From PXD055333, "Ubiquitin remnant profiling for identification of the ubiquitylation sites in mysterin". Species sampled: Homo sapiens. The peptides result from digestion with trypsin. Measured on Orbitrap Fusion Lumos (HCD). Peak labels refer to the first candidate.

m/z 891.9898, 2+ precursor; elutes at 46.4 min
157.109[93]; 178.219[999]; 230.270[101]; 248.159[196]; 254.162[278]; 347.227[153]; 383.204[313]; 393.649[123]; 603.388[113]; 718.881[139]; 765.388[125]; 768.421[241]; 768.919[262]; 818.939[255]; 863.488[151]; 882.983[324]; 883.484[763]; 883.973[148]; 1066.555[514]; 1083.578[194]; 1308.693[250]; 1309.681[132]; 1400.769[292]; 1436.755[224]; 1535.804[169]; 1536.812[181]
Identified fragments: 248.159 is y2+ +TK, 347.227 is y3+ +V, 1400.769 is y12+, 254.162 is b2+ +RP, 383.204 is b3+ +E, 765.388 is b7+, 1066.555 is b10+ +STL, 1308.693 is b11+ +K(gg), 1436.755 is b12+ +Q, 718.881 is b12++, 1535.804 is b13+ +V, 768.421 is b13++, 818.939 is b14++ +T, 882.983 is prec-H2O++, 883.484 is prec-NH3++, 768.919 is b13++ M+1, 1536.812 is b13+ M+1
Best candidate: RPEPPSTSTLK(gg)QVTK
Estimated probability: 99%
PTMs: a diglycine remnant of ubiquitin on K11
Formula: C76H131N23O26
Calculated mass: 1781.9636 Da
Precursor error: +0.8 ppm
Bond coverage: 8 of 14
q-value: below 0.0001
Neutral mass: 1781.965 Da
Residues the ladder does not order: R1-P2, P4-T7, S8-L10